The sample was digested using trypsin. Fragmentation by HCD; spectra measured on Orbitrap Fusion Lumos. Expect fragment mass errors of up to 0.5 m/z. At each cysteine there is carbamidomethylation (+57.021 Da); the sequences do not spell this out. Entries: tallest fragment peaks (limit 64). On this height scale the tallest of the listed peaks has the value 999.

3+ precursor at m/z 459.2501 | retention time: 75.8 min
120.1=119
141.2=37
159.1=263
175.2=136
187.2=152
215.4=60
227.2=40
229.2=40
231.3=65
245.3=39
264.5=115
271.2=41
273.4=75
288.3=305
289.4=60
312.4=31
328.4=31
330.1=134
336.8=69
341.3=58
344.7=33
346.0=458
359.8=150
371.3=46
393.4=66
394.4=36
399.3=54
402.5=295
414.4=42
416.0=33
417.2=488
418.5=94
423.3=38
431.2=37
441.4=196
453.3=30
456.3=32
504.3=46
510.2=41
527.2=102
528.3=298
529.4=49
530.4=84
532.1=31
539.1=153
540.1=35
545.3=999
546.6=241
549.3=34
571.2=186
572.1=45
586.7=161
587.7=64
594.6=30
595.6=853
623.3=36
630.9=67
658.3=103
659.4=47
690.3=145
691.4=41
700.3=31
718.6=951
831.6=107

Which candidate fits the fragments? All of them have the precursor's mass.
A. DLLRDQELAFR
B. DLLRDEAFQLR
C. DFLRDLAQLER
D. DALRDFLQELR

Option D: DALRDFLQELR. The b and y ions that match come to 5 for A, 6 for B, 8 for C and 17 for D.

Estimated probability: 0.99
Labelled peaks: 545.3: y4, 718.6: b6, 595.6: y9++, 417.2: y3, 288.3: y2, 528.3: y4-NH3, 159.1: a2, 571.2: b5, 539.1: y8++, 187.2: b2, 359.8: b6++ or y8+++, 175.2: y1, 330.1: y5++, 120.1: immonium F, 831.6: b7, 658.3: y5, 527.2: y4-H2O, 630.9: y10++, 399.3: y3-H2O, 529.4: y4-NH3 isotope, 659.4: y5 isotope, 572.1: b5 isotope, 456.3: b4